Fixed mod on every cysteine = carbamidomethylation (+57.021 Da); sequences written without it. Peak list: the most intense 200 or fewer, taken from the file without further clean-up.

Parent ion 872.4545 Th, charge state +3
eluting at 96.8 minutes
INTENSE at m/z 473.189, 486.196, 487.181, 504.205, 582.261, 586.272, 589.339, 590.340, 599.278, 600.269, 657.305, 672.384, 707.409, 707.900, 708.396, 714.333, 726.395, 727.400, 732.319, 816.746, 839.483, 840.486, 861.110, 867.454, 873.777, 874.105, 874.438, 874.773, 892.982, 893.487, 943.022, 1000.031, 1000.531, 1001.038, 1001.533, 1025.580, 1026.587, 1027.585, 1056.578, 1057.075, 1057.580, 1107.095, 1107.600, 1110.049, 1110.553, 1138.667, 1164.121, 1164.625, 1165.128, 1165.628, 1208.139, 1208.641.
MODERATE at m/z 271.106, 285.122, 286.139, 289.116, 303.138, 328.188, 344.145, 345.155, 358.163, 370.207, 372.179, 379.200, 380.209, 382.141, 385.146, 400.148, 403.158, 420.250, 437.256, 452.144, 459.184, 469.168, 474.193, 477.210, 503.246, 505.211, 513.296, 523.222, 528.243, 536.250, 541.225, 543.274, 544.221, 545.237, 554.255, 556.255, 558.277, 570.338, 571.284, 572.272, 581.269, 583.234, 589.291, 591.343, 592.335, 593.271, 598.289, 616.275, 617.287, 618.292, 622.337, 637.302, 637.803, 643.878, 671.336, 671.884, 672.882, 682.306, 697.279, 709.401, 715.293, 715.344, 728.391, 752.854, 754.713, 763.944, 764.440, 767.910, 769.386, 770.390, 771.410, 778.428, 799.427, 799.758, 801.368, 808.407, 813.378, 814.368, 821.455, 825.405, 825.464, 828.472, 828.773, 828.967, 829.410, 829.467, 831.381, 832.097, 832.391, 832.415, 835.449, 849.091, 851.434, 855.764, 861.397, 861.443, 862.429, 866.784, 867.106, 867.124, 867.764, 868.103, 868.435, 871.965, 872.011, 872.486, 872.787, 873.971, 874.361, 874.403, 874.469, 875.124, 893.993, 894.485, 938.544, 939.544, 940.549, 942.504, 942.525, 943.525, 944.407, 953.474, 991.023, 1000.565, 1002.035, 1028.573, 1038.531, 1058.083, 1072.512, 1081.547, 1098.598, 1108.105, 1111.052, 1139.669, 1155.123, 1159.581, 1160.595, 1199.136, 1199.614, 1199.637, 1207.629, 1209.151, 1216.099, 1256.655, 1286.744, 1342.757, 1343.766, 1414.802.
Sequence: NSSNTIDVDELAGFLSVLHPIMSR - 90%
Mods: none | Elemental formula: C113H183N31O38S | Calculated monoisotopic mass: 2614.3061 Da | Share of listed intensity explained: 36% | Bonds covered: 8 of 23 | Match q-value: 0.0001 | Measured neutral mass: 2614.342 Da
Identified fragments: 271.106 b3-H2O+; 289.116 b3+; 328.188 IDV internal; 344.145 VDE internal; 358.163 DEL internal; 385.146 b4-H2O+; 403.158 b4+; 437.256 SVLH internal; 486.196 b5-H2O+; 487.181 b5-NH3+; 504.205 b5+; 505.211 b5+ M+1; 599.278 b6-H2O+; 600.269 b6-NH3+; 617.287 b6+; 618.292 b6+ M+1; 715.293 b7-NH3+; 732.319 b7+; 813.378 b8-H2O+; 814.368 b8-NH3+; 831.381 b8+; 832.391 b8+ M+1; 835.449 y15++; 866.784 p-NH3+++; 867.124 p-NH3+++ M+1; 892.982 y16++; 893.487 y16++ M+1; 893.993 y16++ M+2; 942.525 y17++; 943.022 y17++ M+1; 943.525 y17++ M+2; 991.023 y18-H2O++; 1000.031 y18++; 1000.531 y18++ M+1; 1001.038 y18++ M+2; 1001.533 y18++ M+3; 1056.578 y19++; 1057.075 y19++ M+1; 1057.580 y19++ M+2; 1058.083 y19++ M+3; 1098.598 y20-NH3++; 1107.095 y20++; 1107.600 y20++ M+1; 1108.105 y20++ M+2; 1155.123 y21-H2O++; 1164.121 y21++; 1164.625 y21++ M+1; 1165.128 y21++ M+2; 1165.628 y21++ M+3; 1199.136 y22-NH3++; 1199.637 y22-NH3++ M+1; 1207.629 y22++; 1208.139 y22++ M+1; 1208.641 y22++ M+2; 1209.151 y22++ M+3

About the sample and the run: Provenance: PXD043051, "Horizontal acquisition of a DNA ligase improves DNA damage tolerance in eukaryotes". Species sampled: Adineta vaga. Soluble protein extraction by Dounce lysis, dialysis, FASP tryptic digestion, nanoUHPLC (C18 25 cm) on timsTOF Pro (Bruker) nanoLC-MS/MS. Protease used: trypsin. Instrument for these spectra: timsTOF Pro.